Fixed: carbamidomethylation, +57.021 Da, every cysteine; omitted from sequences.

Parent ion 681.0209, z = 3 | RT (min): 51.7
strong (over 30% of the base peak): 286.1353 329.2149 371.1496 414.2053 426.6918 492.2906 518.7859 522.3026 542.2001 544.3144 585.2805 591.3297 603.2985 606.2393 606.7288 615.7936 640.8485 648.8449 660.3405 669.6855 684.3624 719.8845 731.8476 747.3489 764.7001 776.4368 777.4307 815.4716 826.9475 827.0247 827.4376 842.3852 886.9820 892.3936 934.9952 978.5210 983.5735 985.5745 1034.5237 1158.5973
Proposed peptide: ATSETLAADPTPAATIVHFK, probability 0.90
Modified residues: none
Molecular formula: C91H145N23O30
Share of listed intensity explained: 42%
Protein match: Tensin-1 (TNS1, Q9HBL0)
Position in protein: 1725-1744
Species: Homo sapiens
Stretches of unproven order: A1-T2, S3-E4, P10-T11, P12-A13, A14-K20
Fragment matches: b4-H2O at 371.1496 | y9++ at 492.2906 | b6-H2O at 585.2805 | y11++ at 591.3297 | b6 at 603.2985 | y12++ at 648.8449 | y13++ at 684.3624 | y14++ at 719.8845 | y15++ at 776.4368 | y7 at 815.4716 | y16++ at 826.9475 | b9-H2O at 842.3852 | y18++ at 934.9952 | y9 at 983.5735

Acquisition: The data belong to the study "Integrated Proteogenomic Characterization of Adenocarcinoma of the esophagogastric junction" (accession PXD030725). This sample is of Homo sapiens origin. The sample: material: esophagogastric junction tissue. The peptides result from digestion with trypsin. Measurements were performed with autoflex as the instrument.